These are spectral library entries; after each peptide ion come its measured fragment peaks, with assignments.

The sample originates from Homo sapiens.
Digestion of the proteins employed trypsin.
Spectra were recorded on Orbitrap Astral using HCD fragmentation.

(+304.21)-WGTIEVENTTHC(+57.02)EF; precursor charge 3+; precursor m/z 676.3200
110.071 / 67 "immonium H", 120.080 / 49 "immonium F", 159.089 / 7 "immonium W"
166.086 / 31 "y(1)", 167.083 / 9, 183.113 / 8
185.091 / 7, 195.088 / 7, 199.070 / 8
201.124 / 21 "int. EV-CO", 212.101 / 7, 215.139 / 7 "int. TI"
216.098 / 9 "int. NT", 229.118 / 7 "int. EV", 230.169 / 7
239.113 / 17 "int. TH", 243.134 / 7 "int. IE", 277.118 / 10 "y(2)-H2O"
290.079 / 13 "int. C(+57.02)E", 298.095 / 24 "int. HC(+57.02)", 305.212 / 13 "whole tag"
318.117 / 9, 323.223 / 7, 325.187 / 10
399.142 / 7 "int. THC(+57.02)", 410.188 / 11, 427.137 / 14 "int. HC(+57.02)E"
446.245 / 14, 451.317 / 15, 455.157 / 8 "y(3)"
463.296 / 9 "a(1)", 491.297 / 18 "b(1)", 492.293 / 9
502.190 / 7, 537.240 / 7, 538.240 / 7
548.313 / 30 "b(2)", 549.325 / 8, 550.696 / 10
592.220 / 25 "y(4)", 605.332 / 8, 621.367 / 16 "a(3)"
629.051 / 7, 631.351 / 51 "b(3)-H2O", 649.361 / 100 "b(3)"
654.342 / 8, 693.265 / 10 "y(5)", 715.280 / 7
734.447 / 14 "a(4)", 738.923 / 7, 762.446 / 46 "b(4)"
788.632 / 10, 791.502 / 10, 832.163 / 8
838.450 / 11, 852.998 / 10, 854.311 / 7
863.497 / 11 "a(5)", 891.488 / 72 "b(5)", 909.438 / 8
931.434 / 51 "b(13)²⁺", 954.501 / 9, 971.715 / 7
1214.293 / 7
Confidence: firm

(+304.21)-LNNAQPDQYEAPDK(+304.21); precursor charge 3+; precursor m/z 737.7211
159.090 / 13, 169.060 / 14, 211.104 / 16
213.088 / 39, 230.114 / 28, 230.171 / 18
247.108 / 20, 293.112 / 16, 303.175 / 13
305.214 / 31 "whole tag", 332.201 / 74 "y(3)²⁺", 341.146 / 42 "int. QPD"
418.295 / 16 "b(1)", 450.328 / 15, 451.321 / 36 "y(1)"
477.294 / 24, 558.764 / 14, 561.957 / 18
566.344 / 23 "y(2)", 578.269 / 14, 589.355 / 30
605.324 / 24, 607.368 / 18, 615.238 / 14
624.321 / 20, 629.352 / 14 "b(3)-NH3", 633.246 / 16 "int. PDQYE"
636.365 / 12, 638.834 / 32, 646.381 / 50 "b(3)"
663.403 / 54 "y(3)", 674.839 / 52 "y(9)-H2O²⁺", 676.371 / 18
682.854 / 30, 689.582 / 35, 700.407 / 14 "b(4)-NH3"
704.744 / 40, 717.420 / 80 "b(4)", 734.434 / 32 "y(4)"
768.421 / 15, 781.240 / 15, 805.350 / 24
817.487 / 47 "a(5)", 824.930 / 24, 828.453 / 14 "b(5)-NH3"
834.687 / 32, 845.486 / 100 "b(5)", 875.766 / 23
879.502 / 14, 899.958 / 36, 906.407 / 15
961.950 / 22, 965.826 / 53, 977.083 / 56
985.548 / 36, 1019.030 / 22, 1021.602 / 20
1040.560 / 13, 1077.061 / 14, 1093.565 / 17
1116.506 / 26, 1314.640 / 28, 1316.669 / 27
1715.820 / 16
Confidence: firm

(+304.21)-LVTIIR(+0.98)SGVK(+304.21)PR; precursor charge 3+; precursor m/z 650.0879
230.169 / 28, 233.179 / 12, 257.165 / 13
272.170 / 29 "y(2)", 296.195 / 17, 305.213 / 39 "whole tag"
333.251 / 11, 402.273 / 12 "y(4)²⁺", 418.297 / 65 "b(1)"
433.259 / 12, 506.332 / 12, 517.376 / 12 "b(2)"
520.952 / 11, 523.353 / 11, 552.839 / 14 "y(7)²⁺"
589.400 / 16 "int. GVK(+304.21)", 601.874 / 11, 616.399 / 14
618.421 / 21 "b(3)", 629.413 / 13, 635.413 / 19
635.754 / 100, 640.068 / 24, 644.410 / 91 "precursor-NH3³⁺"
647.358 / 20, 657.408 / 11 "y(9)-NH3²⁺", 687.455 / 14 "y(3)-NH3"
700.422 / 14, 713.020 / 12, 715.365 / 14
716.087 / 14, 731.498 / 21 "b(4)", 800.530 / 12
803.179 / 24, 840.699 / 25, 844.580 / 28 "b(5)"
845.824 / 19, 850.040 / 29, 864.027 / 15
872.552 / 15, 873.064 / 43, 874.207 / 11
874.564 / 24, 874.823 / 15, 875.570 / 34
882.051 / 11, 885.543 / 36, 890.560 / 15
894.058 / 36, 896.065 / 24, 929.584 / 19 "y(6)-H2O"
947.598 / 51 "y(6)", 958.480 / 24, 1061.671 / 24
1104.693 / 17 "y(7)", 1114.546 / 11, 1174.761 / 24
1196.105 / 11, 1388.893 / 19, 1414.883 / 14 "y(10)-NH3"
1431.888 / 18 "y(10)", 1580.975 / 25, 1618.976 / 27
1634.009 / 12
Confidence: good

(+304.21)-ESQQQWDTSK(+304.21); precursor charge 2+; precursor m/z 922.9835
110.071 / 21, 110.091 / 12, 158.092 / 15
216.097 / 31, 230.114 / 23, 230.169 / 86
239.112 / 21, 305.213 / 29 "whole tag", 351.128 / 15
388.289 / 17, 406.260 / 17 "a(1)", 409.180 / 16
434.256 / 89 "b(1)", 495.229 / 13, 521.294 / 17 "b(2)"
538.313 / 27, 550.238 / 14, 551.292 / 14
585.283 / 12, 603.346 / 17, 621.348 / 41 "a(3)"
639.396 / 61 "y(3)", 649.353 / 46 "b(3)", 652.303 / 19
666.374 / 22, 716.329 / 19, 719.417 / 22
747.333 / 32, 753.427 / 17, 754.422 / 20 "y(4)"
777.406 / 23 "b(4)", 781.390 / 16, 825.410 / 24
880.096 / 29, 881.529 / 18, 904.484 / 17
905.464 / 100 "b(5)", 911.444 / 12, 914.969 / 15
939.502 / 23, 1020.470 / 17, 1052.444 / 25
1068.568 / 27 "y(6)", 1077.508 / 12, 1091.478 / 19
1181.067 / 45, 1196.613 / 43 "y(7)", 1206.570 / 34 "b(7)"
1208.581 / 30, 1211.784 / 19, 1273.682 / 17
1274.649 / 13, 1294.557 / 25, 1394.651 / 14 "b(9)"
1411.721 / 44 "y(9)", 1509.725 / 14, 1515.728 / 19
1516.715 / 24, 1598.833 / 26, 1635.782 / 22
1672.805 / 55, 1686.857 / 13, 1687.842 / 50
1688.832 / 92
Confidence: firm

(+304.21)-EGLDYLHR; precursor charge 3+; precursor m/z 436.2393
110.071 / 27 "immonium H", 112.087 / 7 "immonium R-NH3", 136.075 / 70 "immonium Y"
143.117 / 7, 156.592 / 8 "y(2)²⁺", 157.109 / 6 "y(1)-H2O"
175.118 / 58 "y(1)", 192.111 / 4, 203.135 / 3
203.634 / 3, 213.135 / 5 "y(3)²⁺", 223.154 / 5 "int. LH-CO"
229.116 / 3 "int. LD", 234.124 / 3, 249.159 / 6
251.102 / 11 "int. DY-CO", 251.150 / 11 "int. LH", 252.145 / 6
265.155 / 4, 277.147 / 12, 278.126 / 3
279.096 / 4 "int. DY", 294.166 / 6 "y(2)-H2O", 295.150 / 10 "y(2)-NH3"
305.217 / 10, 312.177 / 49 "y(2)", 321.142 / 4
323.226 / 8, 352.180 / 7 "y(5)²⁺", 354.136 / 3
366.208 / 6, 400.220 / 5, 406.259 / 7 "a(1)"
408.233 / 7 "y(3)-NH3", 414.219 / 4, 425.261 / 37 "y(3)"
434.255 / 35 "b(1)", 451.318 / 7, 463.281 / 3 "a(2)"
473.265 / 4 "b(2)-H2O", 490.288 / 5, 491.278 / 100 "b(2)"
492.288 / 4, 541.311 / 4, 546.272 / 3
548.372 / 3, 576.365 / 9 "a(3)", 586.364 / 4
586.715 / 4, 588.323 / 44 "y(4)", 602.985 / 5
604.367 / 13 "b(3)", 635.545 / 7, 643.319 / 3
685.345 / 3 "y(5)-H2O", 686.321 / 3 "y(5)-NH3", 695.344 / 3
703.348 / 46 "y(5)", 719.391 / 44 "b(4)", 793.196 / 12
796.714 / 3, 796.902 / 89, 912.445 / 7
948.264 / 6
Confidence: firm